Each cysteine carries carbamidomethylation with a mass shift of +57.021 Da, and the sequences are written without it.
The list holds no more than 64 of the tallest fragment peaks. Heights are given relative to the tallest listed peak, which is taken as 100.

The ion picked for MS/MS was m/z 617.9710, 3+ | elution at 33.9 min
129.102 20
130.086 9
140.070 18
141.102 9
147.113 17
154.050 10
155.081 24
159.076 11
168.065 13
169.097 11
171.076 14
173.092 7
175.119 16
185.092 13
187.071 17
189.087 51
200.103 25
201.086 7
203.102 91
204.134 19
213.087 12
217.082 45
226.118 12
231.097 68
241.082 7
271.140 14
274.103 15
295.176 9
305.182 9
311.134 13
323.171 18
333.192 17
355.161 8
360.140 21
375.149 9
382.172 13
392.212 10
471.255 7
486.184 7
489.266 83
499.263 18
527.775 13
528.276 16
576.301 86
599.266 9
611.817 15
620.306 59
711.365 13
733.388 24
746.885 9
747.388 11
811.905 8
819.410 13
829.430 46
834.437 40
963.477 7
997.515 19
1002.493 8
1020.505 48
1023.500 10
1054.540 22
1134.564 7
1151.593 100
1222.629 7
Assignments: 147.113 y_1 +K; 333.192 y_2 +W; 829.430 y_7; 997.515 y_9 +PA; 499.263 y_9++; 1054.540 y_10 +G; 527.775 y_10++; 1151.593 y_11 +P; 576.301 y_11++; 1222.629 y_12 +A; 611.817 y_12++; 711.365 y_15++ +GAA; 746.885 y_16++ +A; 231.097 b_2 +TE; 360.140 b_3 +E; 129.102 y_1-H2O; 130.086 y_1-NH3; 1134.564 y_11-NH3; 213.087 b_2-H2O; 203.102 a_2; 141.102 int(AP-CO); 155.081 int(PG); 159.076 int(GE-CO); 169.097 int(AP); 173.092 int(EA-CO); 187.071 int(GE); 200.103 int(AGA); 201.086 int(EA); 226.118 int(APG); 271.140 int(AGAA); 323.171 int(APGP); 528.276 y_10++ iso1; 747.388 y_16++ iso1
Candidates, best first: {"TEEAGAAAPGPAPGRGEWK": "99%"}
PTMs: none
Molecular formula: C80H122N24O27
Calculated monoisotopic mass: 1850.8911 Da
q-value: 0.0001
Species: Sparus aurata
Neutral mass: 1850.891 Da
Residues the ladder does not order: T1-E2, G5-A7, P11-A12, P13-E17
Apparently also in the isolation window: SEGETIMPSTGK (2+), giving 204.134 y_2; 217.082 b_2; 274.103 b_3; 305.182 y_3; 392.212 y_4; 489.266 y_5; 620.306 y_6; 733.388 y_7; 834.437 y_8; 963.477 y_9; 1020.505 y_10

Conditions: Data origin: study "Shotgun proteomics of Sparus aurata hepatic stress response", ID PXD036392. The sample was prepared from Sparus aurata. Experimental condition: material: liver; trial: overcrowding; time: 54 days. The digestion used trypsin. The instrument was Q Exactive.